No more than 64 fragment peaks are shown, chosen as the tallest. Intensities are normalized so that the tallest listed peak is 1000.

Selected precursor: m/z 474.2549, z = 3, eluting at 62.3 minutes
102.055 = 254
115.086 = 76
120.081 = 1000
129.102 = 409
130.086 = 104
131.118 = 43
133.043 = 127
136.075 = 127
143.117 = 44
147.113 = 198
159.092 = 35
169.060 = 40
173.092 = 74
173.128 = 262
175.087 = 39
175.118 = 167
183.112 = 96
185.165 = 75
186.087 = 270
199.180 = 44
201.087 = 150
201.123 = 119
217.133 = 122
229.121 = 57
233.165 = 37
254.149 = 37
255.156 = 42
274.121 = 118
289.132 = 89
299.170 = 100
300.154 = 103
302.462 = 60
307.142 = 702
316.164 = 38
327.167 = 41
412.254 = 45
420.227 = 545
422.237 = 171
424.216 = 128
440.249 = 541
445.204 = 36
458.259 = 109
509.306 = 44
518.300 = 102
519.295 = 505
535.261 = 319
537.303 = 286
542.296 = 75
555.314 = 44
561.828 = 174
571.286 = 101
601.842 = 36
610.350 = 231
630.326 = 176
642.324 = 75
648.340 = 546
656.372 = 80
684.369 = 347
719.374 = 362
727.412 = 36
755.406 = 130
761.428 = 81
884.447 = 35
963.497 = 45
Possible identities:
1. ESKIPFAEVLC[Carbamidomethyl]K 99%
Chemical formula: C64H105N15O19S
Calculated monoisotopic mass: 1419.7432 Da
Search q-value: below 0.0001
Protein: Amidophosphoribosyltransferase (100122121, A0A7M7HC93)
Protein positions: 381-392
Observed mass: 1419.743 Da
Order not shown by the fragments: E1-K3
Assigned peaks:
102.055 = 254 [a(1)]
115.086 = 76 [unassigned]
120.081 = 1000 [F immonium]
129.102 = 409 [y(1)-H2O]
130.086 = 104 [y(1)-NH3]
131.118 = 43 [unassigned]
133.043 = 127 [C(cam) immonium]
136.075 = 127 [unassigned]
143.117 = 44 [unassigned]
147.113 = 198 [y(1)]
159.092 = 35 [unassigned]
169.060 = 40 [unassigned]
173.092 = 74 [b(3)++]
173.128 = 262 [unassigned]
175.087 = 39 [unassigned]
175.118 = 167 [unassigned]
183.112 = 96 [unassigned]
185.165 = 75 [unassigned]
186.087 = 270 [unassigned]
199.180 = 44 [unassigned]
201.087 = 150 [AE internal]
201.123 = 119 [unassigned]
217.133 = 122 [unassigned]
229.121 = 57 [unassigned]
233.165 = 37 [unassigned]
254.149 = 37 [unassigned]
255.156 = 42 [unassigned]
274.121 = 118 [LC[Carbamidomethyl] internal]
289.132 = 89 [y(2)-H2O]
299.170 = 100 [unassigned]
300.154 = 103 [AEV internal]
302.462 = 60 [unassigned]
307.142 = 702 [y(2)]
316.164 = 38 [y(5)-NH3++]
327.167 = 41 [b(3)-H2O]
412.254 = 45 [unassigned]
420.227 = 545 [y(3)]
422.237 = 171 [unassigned]
424.216 = 128 [unassigned]
440.249 = 541 [b(4)-H2O]
445.204 = 36 [PFAE internal]
458.259 = 109 [b(4)]
509.306 = 44 [unassigned]
518.300 = 102 [unassigned]
519.295 = 505 [y(4)]
535.261 = 319 [unassigned]
537.303 = 286 [b(5)-H2O]
542.296 = 75 [unassigned]
555.314 = 44 [b(5)]
561.828 = 174 [unassigned]
571.286 = 101 [unassigned]
601.842 = 36 [unassigned]
610.350 = 231 [unassigned]
630.326 = 176 [y(5)-H2O]
642.324 = 75 [unassigned]
648.340 = 546 [y(5)]
656.372 = 80 [unassigned]
684.369 = 347 [b(6)-H2O]
719.374 = 362 [y(6)]
727.412 = 36 [unassigned]
755.406 = 130 [b(7)-H2O]
761.428 = 81 [unassigned]
884.447 = 35 [b(8)-H2O]
963.497 = 45 [y(8)]

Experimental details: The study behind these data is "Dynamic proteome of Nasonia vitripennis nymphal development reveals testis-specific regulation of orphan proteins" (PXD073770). The specimen is from Nasonia vitripennis. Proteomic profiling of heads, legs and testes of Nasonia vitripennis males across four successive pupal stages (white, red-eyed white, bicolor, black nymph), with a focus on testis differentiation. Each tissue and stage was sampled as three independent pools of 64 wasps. Proteins were subjected to digestion with trypsin. The instrument in this experiment was Q Exactive HF.